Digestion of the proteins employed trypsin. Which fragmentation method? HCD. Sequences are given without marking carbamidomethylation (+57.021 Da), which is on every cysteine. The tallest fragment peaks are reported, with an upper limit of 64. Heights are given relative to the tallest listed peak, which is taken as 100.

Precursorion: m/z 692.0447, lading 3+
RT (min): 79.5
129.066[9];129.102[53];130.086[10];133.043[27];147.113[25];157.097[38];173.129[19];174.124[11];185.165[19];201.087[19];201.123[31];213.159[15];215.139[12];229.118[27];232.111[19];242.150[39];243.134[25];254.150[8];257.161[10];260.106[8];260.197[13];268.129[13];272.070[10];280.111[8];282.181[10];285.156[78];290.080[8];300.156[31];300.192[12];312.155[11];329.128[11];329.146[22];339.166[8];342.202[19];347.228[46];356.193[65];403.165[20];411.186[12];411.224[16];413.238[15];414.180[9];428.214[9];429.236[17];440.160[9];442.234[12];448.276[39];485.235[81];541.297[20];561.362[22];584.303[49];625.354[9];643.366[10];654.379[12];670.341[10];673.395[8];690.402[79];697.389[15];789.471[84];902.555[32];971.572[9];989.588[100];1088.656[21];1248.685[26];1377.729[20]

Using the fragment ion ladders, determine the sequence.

The neutral mass calculated from the precursor m/z 692.0447 and charge 3+ is 2073.112 Da.

The y ions, taken from the C-terminus, build up from water plus a proton (19.018):
y1 147.113: +128.095 = K
y2 260.197: +113.084 = L/I
y3 347.228: +87.031 = S
y4 448.276: +101.048 = T
y5 561.362: +113.086 = L/I
y6 690.402: +129.040 = E
y7 789.471: +99.069 = V
y8 902.555: +113.084 = L/I
y9 989.588: +87.033 = S
y10 1088.656: +99.068 = V
y11 1248.685: +160.029 = C(+57.02)
y12 1377.729: +129.044 = E
From the last y ion to the intact peptide (MH+): 696.39 = a stretch that the mass alone does not identify

b-ion series, N-terminus onward, starting at 1.007 (a proton):
b? 157.097: +156.090 = a gap that may be R, or G + V (this step gives no order)
b? 285.156: +128.059 = Q
b? 356.193: +71.037 = A
b? 485.235: +129.042 = E
b? 584.303: +99.068 = V
b? 697.389: +113.086 = L/I

That gives [156.090 Da]QAEVLECVSLVELTSLK; these steps do not settle the rest. Read L as L or I.

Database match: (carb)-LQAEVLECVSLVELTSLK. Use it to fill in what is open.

- (carb)-L: calculated 156.090, observed 156.090
Whole peptide: calculated 2073.103 Da, measured 2073.112.

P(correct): 99%
Annotation: 989.59 y(9), 789.47 y(7), 485.24 b(4), 690.40 y(6), 285.16 b(2), 356.19 b(3), 129.10 a(1), 584.30 b(5), 347.23 y(3), 448.28 y(4), 157.10 b(1), 902.56 y(8), 201.12 int. SL, 300.16 int. AEV, 133.04 imm C(cam), 229.12 int. EV, 1248.69 y(11), 147.11 y(1), 243.13 int. LE, 561.36 y(5), 329.15 int. QAE, 1088.66 y(10), 403.17 int. LEC, 1377.73 y(12), 201.09 int. AE, 173.13 int. SL-CO, 342.20 int. EVL, 232.11 int. CV-CO, 185.17 int. VL-CO, 429.24 int. SLVE, 213.16 int. VL, 697.39 b(6), 413.24 int. AEVL, 260.20 y(2), 268.13 b(2)-NH3, 300.19 int. VSL, 215.14 int. LT, 272.07 int. EC-H2O, 257.16 a(2), 130.09 y(1)-NH3, 282.18 int. VSL-H2O, 971.57 y(9)-H2O, 428.21 int. QAEV, 260.11 int. CV, 290.08 int. EC, 339.17 b(3)-NH3